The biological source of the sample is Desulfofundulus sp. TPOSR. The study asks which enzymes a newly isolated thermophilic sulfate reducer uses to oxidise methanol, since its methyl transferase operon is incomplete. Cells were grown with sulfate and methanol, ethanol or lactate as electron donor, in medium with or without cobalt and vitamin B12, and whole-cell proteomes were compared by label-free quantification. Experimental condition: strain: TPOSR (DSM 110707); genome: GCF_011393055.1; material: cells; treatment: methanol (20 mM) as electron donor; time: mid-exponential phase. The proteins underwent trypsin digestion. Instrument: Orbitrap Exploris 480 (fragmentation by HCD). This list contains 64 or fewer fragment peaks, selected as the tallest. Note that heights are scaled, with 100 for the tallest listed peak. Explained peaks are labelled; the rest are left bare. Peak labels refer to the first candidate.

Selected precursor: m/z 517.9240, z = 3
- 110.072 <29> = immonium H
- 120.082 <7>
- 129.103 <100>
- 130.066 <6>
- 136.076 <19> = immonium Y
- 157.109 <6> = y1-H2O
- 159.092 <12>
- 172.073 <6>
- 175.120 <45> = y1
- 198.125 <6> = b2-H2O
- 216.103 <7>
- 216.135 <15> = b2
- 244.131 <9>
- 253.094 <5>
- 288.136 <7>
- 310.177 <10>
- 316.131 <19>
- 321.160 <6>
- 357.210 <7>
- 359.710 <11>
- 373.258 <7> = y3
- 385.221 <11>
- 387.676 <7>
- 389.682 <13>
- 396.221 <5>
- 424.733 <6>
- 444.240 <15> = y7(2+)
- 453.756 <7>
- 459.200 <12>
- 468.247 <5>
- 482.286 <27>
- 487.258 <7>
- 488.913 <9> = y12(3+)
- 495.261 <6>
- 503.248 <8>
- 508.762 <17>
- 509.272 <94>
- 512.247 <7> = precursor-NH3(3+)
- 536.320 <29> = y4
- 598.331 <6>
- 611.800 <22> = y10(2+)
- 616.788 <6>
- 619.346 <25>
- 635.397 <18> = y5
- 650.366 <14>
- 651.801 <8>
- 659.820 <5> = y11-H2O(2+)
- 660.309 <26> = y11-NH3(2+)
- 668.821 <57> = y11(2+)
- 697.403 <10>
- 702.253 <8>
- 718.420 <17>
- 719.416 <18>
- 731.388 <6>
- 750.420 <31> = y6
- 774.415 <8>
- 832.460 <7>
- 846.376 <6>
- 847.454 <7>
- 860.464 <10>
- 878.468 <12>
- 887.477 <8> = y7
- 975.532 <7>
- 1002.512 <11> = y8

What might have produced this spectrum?
- SKNGYDHDVYVVR [99%]